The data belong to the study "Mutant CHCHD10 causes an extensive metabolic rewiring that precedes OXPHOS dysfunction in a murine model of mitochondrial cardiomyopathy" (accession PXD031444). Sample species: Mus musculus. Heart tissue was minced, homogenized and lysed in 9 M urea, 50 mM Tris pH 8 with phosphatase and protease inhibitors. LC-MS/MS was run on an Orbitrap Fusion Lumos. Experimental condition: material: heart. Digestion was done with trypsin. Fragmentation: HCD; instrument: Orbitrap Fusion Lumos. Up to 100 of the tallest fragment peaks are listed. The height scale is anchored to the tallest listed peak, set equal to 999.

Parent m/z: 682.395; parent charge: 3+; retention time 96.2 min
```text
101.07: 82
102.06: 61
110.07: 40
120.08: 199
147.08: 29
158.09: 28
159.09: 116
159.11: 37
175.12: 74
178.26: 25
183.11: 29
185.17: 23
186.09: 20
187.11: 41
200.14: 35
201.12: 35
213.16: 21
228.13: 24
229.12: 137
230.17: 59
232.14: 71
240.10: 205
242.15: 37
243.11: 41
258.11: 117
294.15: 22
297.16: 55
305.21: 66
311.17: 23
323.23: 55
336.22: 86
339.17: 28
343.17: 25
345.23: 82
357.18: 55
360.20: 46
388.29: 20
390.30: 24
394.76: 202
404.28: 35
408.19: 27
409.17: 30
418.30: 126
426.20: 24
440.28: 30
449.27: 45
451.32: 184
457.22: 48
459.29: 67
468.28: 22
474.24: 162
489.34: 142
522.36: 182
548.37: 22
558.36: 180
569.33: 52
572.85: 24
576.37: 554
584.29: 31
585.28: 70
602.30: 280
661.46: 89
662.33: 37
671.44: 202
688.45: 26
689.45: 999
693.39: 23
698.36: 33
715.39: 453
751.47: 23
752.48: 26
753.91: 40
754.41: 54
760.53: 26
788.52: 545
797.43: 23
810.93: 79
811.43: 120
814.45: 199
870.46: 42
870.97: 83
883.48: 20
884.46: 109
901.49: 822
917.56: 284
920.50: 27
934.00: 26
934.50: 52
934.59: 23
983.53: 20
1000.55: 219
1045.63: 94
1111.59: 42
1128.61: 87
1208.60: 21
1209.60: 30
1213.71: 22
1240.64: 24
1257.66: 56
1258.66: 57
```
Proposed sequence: [+304.2071]-LASIVEQVSVLQNQGR
P(correct): 0.99
Other candidates: -
PTMs: a TMTpro tag on the N-terminus | Calculated monoisotopic mass: 2044.1601 Da | Share of listed intensity explained: 75% | Cleavages seen: 15 of 15 | From protein: Delta-1-pyrroline-5-carboxylate synthase (Aldh18a1, Q9Z110) | Protein's organism: Mus musculus | Observed mass: 2044.163 Da | Order not shown by the fragments: none
Fragment assignments: 175.12 = y1, 232.14 = y2, 360.20 = y3, 474.24 = y4, 602.30 = y5, 715.39 = y6, 814.45 = y7, 901.49 = y8, 1000.55 = y9, 1128.61 = y10, 1257.66 = y11, 418.30 = b1, 489.34 = b2, 576.37 = b3, 689.45 = b4, 788.52 = b5, 917.56 = b6, 1045.63 = b7, 158.09 = y1-NH3, 343.17 = y3-NH3, 457.22 = y4-NH3, 585.28 = y5-NH3, 698.36 = y6-NH3, 797.43 = y7-NH3, 883.48 = y8-H2O, 884.46 = y8-NH3, 983.53 = y9-NH3, 1111.59 = y10-NH3, 1240.64 = y11-NH3, 558.36 = b3-H2O, 671.44 = b4-H2O, 1213.71 = b9-H2O, 390.30 = a1, 548.37 = a3, 661.46 = a4, 760.53 = a5, 159.11 = int VS-CO, 183.11 = int SI-H2O, 185.17 = int IV-CO, 186.09 = int QG, 187.11 = int VS, 200.14 = int QV-CO, 201.12 = int SI, 213.16 = int IV, 228.13 = int QV, 229.12 = int VE, 240.10 = int EQ-H2O, 242.15 = int LQ, 243.11 = int QN, 258.11 = int EQ, 339.17 = int VEQ-H2O, 357.18 = int VEQ, 101.07 = Q immonium, 102.06 = E immonium, 305.21 = intact tag, 1258.66 = y11 M+1